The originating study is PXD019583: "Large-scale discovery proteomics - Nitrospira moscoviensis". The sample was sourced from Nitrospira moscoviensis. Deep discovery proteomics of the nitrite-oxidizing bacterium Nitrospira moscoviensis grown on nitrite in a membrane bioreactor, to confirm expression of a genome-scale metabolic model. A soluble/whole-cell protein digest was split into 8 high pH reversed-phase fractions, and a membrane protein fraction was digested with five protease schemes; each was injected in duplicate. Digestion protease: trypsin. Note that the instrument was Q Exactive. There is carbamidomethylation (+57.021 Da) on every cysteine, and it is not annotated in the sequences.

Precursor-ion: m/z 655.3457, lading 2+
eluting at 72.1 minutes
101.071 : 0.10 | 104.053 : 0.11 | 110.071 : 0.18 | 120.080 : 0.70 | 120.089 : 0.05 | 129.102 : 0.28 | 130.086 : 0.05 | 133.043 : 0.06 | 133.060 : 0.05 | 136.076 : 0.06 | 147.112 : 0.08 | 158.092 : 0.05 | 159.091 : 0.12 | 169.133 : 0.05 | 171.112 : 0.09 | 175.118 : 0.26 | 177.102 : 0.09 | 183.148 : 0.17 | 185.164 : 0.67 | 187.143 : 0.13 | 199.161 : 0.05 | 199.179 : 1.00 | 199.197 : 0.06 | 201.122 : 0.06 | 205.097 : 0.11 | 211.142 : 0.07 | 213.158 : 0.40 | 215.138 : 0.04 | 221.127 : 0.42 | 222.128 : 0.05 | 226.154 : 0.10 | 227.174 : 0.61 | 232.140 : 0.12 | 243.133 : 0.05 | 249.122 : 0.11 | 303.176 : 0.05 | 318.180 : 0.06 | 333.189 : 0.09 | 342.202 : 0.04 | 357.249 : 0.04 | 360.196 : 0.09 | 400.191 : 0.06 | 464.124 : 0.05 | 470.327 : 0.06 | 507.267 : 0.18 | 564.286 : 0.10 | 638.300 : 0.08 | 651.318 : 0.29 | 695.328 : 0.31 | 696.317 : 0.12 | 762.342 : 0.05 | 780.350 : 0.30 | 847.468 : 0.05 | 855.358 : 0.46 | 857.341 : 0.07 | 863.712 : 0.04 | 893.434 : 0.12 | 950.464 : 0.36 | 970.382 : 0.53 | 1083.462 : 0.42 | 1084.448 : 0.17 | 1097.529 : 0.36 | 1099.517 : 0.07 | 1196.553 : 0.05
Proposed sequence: IVFGLESFNQR (99%)
Mods: none
Calculated mass: 1308.6826 Da
Bond coverage: 8 of 10
From protein: Uncharacterized protein (NITMOv2_3622, A0A0K2GGQ1)
Order not fixed by the main ion series: I1-V2, F8-N9
Labelled peaks:
y1 +R	175.118
y2 +Q	303.176
y4 +FN	564.286
y5 +S	651.318
y6 +E	780.350
y7 +L	893.434
y8 +G	950.464
y9 +F	1097.529
b2 +IV	213.158
y1-NH3	158.092
y3-NH3	400.191
y6-H2O	762.342
a2	185.164
internal-FGL	318.180
imm Q	101.071
imm F	120.080
Another precursor seems to contribute: LLLDCGMFQGR, 2+, precursor 655.32. Ions: b2 227.174, y2 232.140, y3 360.196, y4 507.267, y5 638.300, y6 695.328, y7 855.358, y8 970.382, y9 1083.462, y10 1196.553